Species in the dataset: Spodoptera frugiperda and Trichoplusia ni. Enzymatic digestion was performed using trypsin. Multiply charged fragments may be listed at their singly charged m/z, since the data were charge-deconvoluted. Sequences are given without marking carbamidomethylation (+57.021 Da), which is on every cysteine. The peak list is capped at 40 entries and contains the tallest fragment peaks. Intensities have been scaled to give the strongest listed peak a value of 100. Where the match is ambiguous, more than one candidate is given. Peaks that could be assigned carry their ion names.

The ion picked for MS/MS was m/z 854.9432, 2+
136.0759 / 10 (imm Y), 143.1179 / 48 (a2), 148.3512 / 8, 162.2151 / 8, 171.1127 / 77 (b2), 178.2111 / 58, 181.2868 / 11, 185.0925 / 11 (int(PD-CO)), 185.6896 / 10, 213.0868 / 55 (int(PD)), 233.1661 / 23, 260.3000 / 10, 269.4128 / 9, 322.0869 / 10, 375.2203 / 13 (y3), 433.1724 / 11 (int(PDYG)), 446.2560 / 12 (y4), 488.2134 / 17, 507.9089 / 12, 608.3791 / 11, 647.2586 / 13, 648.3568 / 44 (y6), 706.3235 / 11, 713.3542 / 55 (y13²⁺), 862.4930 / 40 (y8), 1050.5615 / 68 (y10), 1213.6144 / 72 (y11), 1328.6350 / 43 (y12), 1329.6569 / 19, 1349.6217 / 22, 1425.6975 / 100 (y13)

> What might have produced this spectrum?
AVLPDYGMTITTALDK - 0.99

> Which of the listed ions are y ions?
y3, y4, y6, y8, y10, y11, y12 and y13.